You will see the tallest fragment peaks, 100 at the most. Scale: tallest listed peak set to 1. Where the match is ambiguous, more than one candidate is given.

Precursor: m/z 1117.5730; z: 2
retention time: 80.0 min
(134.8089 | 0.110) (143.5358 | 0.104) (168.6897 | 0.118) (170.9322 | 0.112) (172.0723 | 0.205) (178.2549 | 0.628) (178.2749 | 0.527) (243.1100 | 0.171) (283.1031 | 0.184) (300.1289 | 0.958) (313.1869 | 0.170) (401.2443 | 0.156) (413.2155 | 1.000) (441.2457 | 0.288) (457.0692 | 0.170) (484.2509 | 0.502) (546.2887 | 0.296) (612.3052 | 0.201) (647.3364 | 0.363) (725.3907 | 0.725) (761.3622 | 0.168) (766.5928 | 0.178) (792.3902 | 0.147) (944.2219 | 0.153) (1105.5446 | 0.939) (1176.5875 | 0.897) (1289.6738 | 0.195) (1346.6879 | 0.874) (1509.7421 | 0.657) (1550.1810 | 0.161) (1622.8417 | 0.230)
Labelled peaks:
546.29 → y5
647.34 → y6
1105.54 → y11
1176.59 → y12
1289.67 → y13
1346.69 → y14
1509.74 → y15
1622.84 → y16
172.07 → b1
243.11 → b2
300.13 → b3
413.22 → b4
484.25 → b5
612.31 → b6
725.39 → b7
283.10 → b3-NH3
313.19 → IAQ internal
Likeliest peptide: (carb)-QAGIAQLYGIAGSTNVTGDQVK
Estimated probability: 0.90
Other candidates: none close
Elemental formula: C95H156N28O34
Monoisotopic mass: 2233.1339 Da
Error: -1.1 ppm
Matched intensity: 74%
Protein: Fructose-1,6-bisphosphatase 1 (Fbp1, Q9QXD6)
Protein's organism: Mus musculus
Measured neutral mass: 2233.131 Da

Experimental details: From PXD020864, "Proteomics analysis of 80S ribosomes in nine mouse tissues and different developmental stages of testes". The sample was sourced from Mus musculus. Sample conditions: material: kidney; time: adult; extract: 80S ribosome (monosome) proteins. Digestion was done with trypsin. Instrument: Orbitrap Fusion Lumos (fragmentation by HCD).